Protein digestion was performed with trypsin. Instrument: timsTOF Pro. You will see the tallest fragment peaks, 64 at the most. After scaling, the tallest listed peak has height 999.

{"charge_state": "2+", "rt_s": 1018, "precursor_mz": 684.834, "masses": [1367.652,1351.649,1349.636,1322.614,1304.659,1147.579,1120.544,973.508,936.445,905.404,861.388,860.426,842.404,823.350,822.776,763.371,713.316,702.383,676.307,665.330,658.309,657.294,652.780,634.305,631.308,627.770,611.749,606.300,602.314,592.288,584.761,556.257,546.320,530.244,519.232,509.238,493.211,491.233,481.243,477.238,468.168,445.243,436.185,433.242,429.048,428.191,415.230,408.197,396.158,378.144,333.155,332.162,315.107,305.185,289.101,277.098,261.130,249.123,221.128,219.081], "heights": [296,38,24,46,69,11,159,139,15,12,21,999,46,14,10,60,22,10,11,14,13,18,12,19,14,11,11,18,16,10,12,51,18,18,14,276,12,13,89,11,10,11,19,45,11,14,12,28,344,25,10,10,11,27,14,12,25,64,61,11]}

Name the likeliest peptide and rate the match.
TFM(ox)IPGC(cam)IQTGK, confident

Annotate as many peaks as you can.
[(221.128, "a(2)"), (249.123, "b(2)"), (305.185, "y(3)"), (332.162, "b(3)-CH4SO"), (378.144, "b(3)-H2O"), (396.158, "b(3)"), (408.197, "internal FM(ox)I"), (415.230, "y(4)-H2O"), (428.191, "internal IPGC(cam)"), (433.242, "y(4)"), (445.243, "b(4)-CH4SO"), (481.243, "a(4)"), (491.233, "b(4)-H2O"), (509.238, "b(4)"), (546.320, "y(5)"), (556.257, "internal PGC(cam)IQ"), (602.314, "y(11)-CH4SO^2"), (606.300, "b(5)"), (634.305, "y(11)^2"), (763.371, "y(7)"), (823.350, "b(7)"), (842.404, "y(8)-H2O"), (860.426, "y(8)"), (936.445, "b(8)"), (973.508, "y(9)"), (1120.544, "y(10)")]

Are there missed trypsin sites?
No missed cleavages.

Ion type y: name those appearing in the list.
y3, y4, y5, y7, y8, y9, y10 and y11.

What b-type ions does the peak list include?
b2, b3, b4, b5, b7 and b8.